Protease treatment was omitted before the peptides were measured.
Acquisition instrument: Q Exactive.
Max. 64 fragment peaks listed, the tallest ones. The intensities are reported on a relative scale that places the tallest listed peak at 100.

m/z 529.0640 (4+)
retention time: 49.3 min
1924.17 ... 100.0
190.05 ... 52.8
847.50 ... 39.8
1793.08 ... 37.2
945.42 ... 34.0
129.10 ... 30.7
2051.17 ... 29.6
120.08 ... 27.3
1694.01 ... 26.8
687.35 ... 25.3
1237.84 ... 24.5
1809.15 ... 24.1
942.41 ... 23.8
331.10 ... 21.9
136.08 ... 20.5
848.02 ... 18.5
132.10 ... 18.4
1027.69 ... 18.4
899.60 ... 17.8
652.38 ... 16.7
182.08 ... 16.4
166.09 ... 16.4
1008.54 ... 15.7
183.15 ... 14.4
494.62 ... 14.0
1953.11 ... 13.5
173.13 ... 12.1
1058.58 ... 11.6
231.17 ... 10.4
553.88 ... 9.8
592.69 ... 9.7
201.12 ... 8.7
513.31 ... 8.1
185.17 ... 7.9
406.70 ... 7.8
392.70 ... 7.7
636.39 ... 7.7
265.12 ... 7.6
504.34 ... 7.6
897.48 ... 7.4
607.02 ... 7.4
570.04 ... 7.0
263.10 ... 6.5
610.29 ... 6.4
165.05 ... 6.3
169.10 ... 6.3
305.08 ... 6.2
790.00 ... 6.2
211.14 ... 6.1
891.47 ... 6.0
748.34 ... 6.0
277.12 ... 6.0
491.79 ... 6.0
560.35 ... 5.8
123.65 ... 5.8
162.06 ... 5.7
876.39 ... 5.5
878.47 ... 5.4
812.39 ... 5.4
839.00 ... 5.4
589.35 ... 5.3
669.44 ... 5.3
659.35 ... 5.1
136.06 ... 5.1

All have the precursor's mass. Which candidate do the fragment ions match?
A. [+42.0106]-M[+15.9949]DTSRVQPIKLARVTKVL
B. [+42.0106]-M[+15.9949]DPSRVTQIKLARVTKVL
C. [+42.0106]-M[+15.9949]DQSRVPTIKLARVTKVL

The peptide is [+42.0106]-M[+15.9949]DTSRVQPIKLARVTKVL (A).

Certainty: 0.99
Assigned peaks: 132.10 [y1]; 231.17 [y2]; 899.60 [y8]; 1027.69 [y9]; 1237.84 [y11]; 570.04 [y15+++]; 1809.15 [y16]; 1924.17 [y17]; 190.05 [b1]; 305.08 [b2]; 748.34 [b6]; 876.39 [b7]; 812.39 [b7-CH4SO]; 162.06 [a1]